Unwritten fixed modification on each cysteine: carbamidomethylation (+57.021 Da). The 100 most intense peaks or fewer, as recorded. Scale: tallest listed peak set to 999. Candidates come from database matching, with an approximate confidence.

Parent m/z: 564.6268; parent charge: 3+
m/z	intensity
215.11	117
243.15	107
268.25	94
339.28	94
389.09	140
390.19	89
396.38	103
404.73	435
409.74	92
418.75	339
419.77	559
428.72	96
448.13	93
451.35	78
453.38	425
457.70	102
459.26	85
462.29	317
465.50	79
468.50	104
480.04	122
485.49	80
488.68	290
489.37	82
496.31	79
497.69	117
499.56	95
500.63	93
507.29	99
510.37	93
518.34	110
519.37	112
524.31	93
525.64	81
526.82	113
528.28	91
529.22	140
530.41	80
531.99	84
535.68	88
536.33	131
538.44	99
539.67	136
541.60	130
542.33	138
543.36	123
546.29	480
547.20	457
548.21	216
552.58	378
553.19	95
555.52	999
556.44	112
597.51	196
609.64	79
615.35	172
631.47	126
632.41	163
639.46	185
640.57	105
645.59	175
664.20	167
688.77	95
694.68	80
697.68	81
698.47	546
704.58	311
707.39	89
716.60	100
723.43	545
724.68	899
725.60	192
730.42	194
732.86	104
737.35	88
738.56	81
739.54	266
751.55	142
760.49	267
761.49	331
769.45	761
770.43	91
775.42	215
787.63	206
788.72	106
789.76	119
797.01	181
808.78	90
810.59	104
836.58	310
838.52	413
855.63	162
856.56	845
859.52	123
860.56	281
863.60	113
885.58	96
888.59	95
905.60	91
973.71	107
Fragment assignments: y6 = 698.47 | y8 = 856.56 | y9^2+ = 485.49 | y13^2+ = 739.54 | y14^2+ = 797.01 | b2 = 215.11 | b6 = 723.43 | b7 = 836.58 | b7^2+ = 418.75 | y4-NH3 = 451.35 | b8-H2O^2+ = 453.38 | b8^2+ or b4-H2O = 462.29 | y7 or b14^2+ = 769.45
First choice: VDK(+8.01)EDQISATEAIEK(+8.01)
Estimated confidence: 99%
Alternative assignments: -
Modified residues: a heavy SILAC label on K3 and a heavy SILAC label on K15; Chemical formula: C58[13C]12H118N14[15N]4O29; Calculated monoisotopic mass: 1690.8596 Da; Precursor mass error: -0.6 ppm; Matched intensity: 25%; Cleavages seen: 5 of 14; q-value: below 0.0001; Order not shown by the fragments: K3-Q6, S8-A9, T10-K15

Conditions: The analysed material came from Staphylococcus aureus subsp. aureus str. Newman. The proteins were cleaved with trypsin. The experiment used CID for fragmentation. MS2 resolution: low (0.5 m/z tolerance).